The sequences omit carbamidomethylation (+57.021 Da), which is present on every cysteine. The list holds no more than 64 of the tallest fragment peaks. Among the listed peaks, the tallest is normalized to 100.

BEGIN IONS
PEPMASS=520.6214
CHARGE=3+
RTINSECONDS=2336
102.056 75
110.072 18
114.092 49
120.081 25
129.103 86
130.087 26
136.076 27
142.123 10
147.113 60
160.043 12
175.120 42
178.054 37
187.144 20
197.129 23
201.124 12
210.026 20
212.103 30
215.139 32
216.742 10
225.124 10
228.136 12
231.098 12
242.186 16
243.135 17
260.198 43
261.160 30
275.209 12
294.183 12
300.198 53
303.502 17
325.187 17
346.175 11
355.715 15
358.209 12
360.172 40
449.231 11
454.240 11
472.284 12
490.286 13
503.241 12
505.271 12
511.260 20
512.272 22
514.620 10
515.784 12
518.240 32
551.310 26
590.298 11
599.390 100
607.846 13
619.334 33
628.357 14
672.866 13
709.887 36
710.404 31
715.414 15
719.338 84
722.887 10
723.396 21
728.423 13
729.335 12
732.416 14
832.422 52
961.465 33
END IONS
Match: [Acetyl]-VYREEIEPNLKK - 75%
Assignments:
147.113  y1
275.209  y2
599.390  y5
300.198  y5^2+
628.357  y10^2+
709.887  y11^2+
590.298  b4
719.338  b5
360.172  b5^2+
832.422  b6
961.465  b7
129.103  y1-H2O
130.087  y1-NH3
355.715  y6-H2O^2+
114.092  a1
514.620  p-H2O^3+
325.187  internal-PNL
102.056  imm. E
136.076  imm. Y

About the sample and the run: The sample was taken from Cohnella sp. Cleavage enzyme: trypsin. Instrument: Q Exactive HF, HCD.